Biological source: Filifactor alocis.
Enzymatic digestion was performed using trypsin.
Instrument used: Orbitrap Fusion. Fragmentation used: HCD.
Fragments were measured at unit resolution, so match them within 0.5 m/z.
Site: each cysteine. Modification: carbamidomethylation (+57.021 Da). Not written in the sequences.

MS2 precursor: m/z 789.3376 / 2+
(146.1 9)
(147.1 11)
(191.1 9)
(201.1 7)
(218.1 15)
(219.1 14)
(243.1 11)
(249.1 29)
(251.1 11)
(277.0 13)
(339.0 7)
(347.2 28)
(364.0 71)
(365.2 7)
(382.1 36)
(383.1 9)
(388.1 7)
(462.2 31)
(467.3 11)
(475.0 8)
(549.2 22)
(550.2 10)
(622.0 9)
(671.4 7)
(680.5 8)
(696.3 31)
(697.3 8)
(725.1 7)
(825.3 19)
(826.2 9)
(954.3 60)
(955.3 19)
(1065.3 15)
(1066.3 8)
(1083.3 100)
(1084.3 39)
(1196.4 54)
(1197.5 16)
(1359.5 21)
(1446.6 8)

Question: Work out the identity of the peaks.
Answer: 147.1 y1, 218.1 y2, 347.2 y3, 462.2 y4, 549.2 y5, 696.3 y6, 825.3 y7, 954.3 y8, 1083.3 y9, 1196.4 y10, 1359.5 y11, 680.5 y11++, 1446.6 y12, 219.1 b2, 382.1 b3, 1065.3 y9-H2O, 671.4 y11-H2O++, 364.0 b3-H2O, 191.1 a2, 725.1 a6, 365.2 b3-H2O isotope, 383.1 b3 isotope, 550.2 y5 isotope, 697.3 y6 isotope, 826.2 y7 isotope, 955.3 y8 isotope, 1084.3 y9 isotope, 1197.5 y10 isotope

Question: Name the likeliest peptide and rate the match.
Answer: MSYLEEEFSDEAK (99%)